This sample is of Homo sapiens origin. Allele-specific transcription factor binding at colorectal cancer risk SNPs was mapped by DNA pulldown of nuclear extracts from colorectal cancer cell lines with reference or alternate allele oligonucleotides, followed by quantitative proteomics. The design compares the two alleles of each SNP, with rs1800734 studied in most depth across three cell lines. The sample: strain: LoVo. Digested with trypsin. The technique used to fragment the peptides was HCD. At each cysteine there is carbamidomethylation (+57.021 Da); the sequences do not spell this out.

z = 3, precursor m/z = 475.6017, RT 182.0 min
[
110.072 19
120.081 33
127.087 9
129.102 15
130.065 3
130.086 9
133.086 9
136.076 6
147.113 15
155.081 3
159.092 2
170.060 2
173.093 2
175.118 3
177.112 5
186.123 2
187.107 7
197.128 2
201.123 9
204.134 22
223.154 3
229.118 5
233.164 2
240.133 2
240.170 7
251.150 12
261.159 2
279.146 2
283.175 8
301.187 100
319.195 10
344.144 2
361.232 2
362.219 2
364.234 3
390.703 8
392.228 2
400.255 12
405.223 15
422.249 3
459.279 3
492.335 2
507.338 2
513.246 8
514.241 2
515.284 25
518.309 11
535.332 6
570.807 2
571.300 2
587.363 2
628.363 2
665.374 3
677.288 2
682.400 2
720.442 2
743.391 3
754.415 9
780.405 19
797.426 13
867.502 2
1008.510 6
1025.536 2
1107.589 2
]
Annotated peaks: 147.113 is y1 +K; 204.134 is y2 +G; 301.187 is y3 +P; 400.255 is y4 +V; 515.284 is y5 +D; 628.363 is y6 +I; 743.391 is y7 +D; 570.807 is y10^2+ +HLF; 422.249 is b3 +(+43.01)-KIH; 535.332 is b4 +L; 682.400 is b5 +F; 797.426 is b6 +D; 1025.536 is b8 +ID; 129.102 is y1-H2O; 130.086 is y1-NH3; 186.123 is y2-H2O; 187.107 is y2-NH3; 283.175 is y3-H2O; 405.223 is b3-NH3; 518.309 is b4-NH3; 665.374 is b5-NH3; 780.405 is b6-NH3; 390.703 is b6-NH3^2+; 1008.510 is b8-NH3; 1107.589 is b9-NH3; 507.338 is a4; 127.087 is internal-PG-CO; 155.081 is internal-PG; 197.128 is internal-VP; 201.123 is internal-DI-CO; 223.154 is internal-IH-CO; 229.118 is internal-DI; 233.164 is internal-LF-CO; 251.150 is internal-IH; 261.159 is internal-LF; 344.144 is internal-DID; 364.234 is internal-IHL; 513.246 is internal-HLFD; 110.072 is immonium H; 120.081 is immonium F
Call: (+43.01)-KIHLFDIDVPGK 0.99
Modifications: carbamylation on the N-terminus; Formula: C66H105N17O18; Backbone bonds with an ion: 10 of 11; Protein match: Omega-amidase NIT2 (NIT2, Q9NQR4); Protein's organism: Homo sapiens; Precursor neutral mass: 1423.783 Da